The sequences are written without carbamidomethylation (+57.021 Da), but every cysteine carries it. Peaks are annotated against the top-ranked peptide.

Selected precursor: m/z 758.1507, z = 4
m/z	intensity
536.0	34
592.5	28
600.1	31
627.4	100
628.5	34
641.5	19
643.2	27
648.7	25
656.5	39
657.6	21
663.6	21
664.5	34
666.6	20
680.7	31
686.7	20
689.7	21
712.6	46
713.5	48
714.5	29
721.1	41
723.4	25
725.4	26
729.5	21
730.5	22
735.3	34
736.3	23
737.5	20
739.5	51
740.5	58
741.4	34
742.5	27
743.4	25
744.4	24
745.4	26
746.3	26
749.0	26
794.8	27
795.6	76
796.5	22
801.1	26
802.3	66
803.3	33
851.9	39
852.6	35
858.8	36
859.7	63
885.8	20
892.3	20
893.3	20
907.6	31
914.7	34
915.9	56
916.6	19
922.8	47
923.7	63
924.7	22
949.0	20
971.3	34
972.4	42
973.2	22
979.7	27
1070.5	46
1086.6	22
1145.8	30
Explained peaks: no ion series assigned
Top candidate: no confident match

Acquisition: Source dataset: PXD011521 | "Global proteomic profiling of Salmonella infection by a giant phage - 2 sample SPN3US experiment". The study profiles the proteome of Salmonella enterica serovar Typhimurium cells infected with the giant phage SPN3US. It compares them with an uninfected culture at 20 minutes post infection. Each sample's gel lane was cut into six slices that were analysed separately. The protein sample was treated with trypsin for digestion. Note that the instrument was LTQ Orbitrap Velos. Low-resolution MS/MS; allow 0.5 m/z on fragment masses.